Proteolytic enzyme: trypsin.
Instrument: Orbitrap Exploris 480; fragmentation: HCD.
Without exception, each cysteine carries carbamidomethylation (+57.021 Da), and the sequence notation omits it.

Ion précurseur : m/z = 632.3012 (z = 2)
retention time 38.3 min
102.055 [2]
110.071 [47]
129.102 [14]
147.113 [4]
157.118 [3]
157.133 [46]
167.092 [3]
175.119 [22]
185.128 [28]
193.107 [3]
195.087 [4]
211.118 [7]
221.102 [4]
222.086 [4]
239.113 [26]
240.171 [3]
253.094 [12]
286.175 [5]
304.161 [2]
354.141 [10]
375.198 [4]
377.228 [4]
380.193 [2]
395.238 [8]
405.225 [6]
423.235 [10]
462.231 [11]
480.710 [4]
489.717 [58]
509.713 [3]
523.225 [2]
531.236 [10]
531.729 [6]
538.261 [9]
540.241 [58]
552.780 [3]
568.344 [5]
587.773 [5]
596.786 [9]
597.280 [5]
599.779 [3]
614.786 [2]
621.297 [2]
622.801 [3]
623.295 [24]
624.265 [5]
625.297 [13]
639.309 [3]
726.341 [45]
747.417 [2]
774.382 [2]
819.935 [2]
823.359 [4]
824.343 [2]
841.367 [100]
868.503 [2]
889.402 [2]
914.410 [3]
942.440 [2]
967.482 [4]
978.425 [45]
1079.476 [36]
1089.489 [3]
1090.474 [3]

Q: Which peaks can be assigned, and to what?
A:
m/z 102.055: imm. E
m/z 110.071: imm. H
m/z 157.133: a(2)
m/z 175.119: y(1)
m/z 185.128: b(2)
m/z 211.118: internal TH-CO
m/z 221.102: internal TH-H2O
m/z 239.113: internal TH
m/z 253.094: internal HD
m/z 286.175: b(3)
m/z 304.161: y(2)
m/z 354.141: internal THD
m/z 375.198: y(3)
m/z 395.238: a(4)
m/z 405.225: b(4)-H2O
m/z 423.235: b(4)
m/z 462.231: y(4)
m/z 480.710: y(8)-H2O++
m/z 489.717: y(8)++
m/z 531.236: y(9)-H2O++
m/z 531.729: y(9)-NH3++
m/z 538.261: b(5)
m/z 540.241: y(9)++
m/z 587.773: y(10)-H2O++
m/z 596.786: y(10)++
m/z 621.297: b(6)-H2O
m/z 623.295: p-H2O++
m/z 625.297: y(5)
m/z 639.309: b(6)
m/z 726.341: y(6)
m/z 823.359: y(7)-H2O
m/z 824.343: y(7)-NH3
m/z 841.367: y(7)
m/z 889.402: b(8)
m/z 978.425: y(8)
m/z 1079.476: y(9)
m/z 1089.489: b(10)

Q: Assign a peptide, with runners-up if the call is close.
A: ALTHDTYSAER (confidence 0.99)

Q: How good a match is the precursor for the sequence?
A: Referenced to the computed m/z of 632.3018, the error is -1.0 ppm.

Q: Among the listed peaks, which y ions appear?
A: y1, y2, y3, y4, y5, y6, y7, y8, y9 and y10.

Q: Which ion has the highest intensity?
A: Ion: y(7). m/z: 841.367. Corresponds to the last 7 residues (DTYSAER), charge 1+.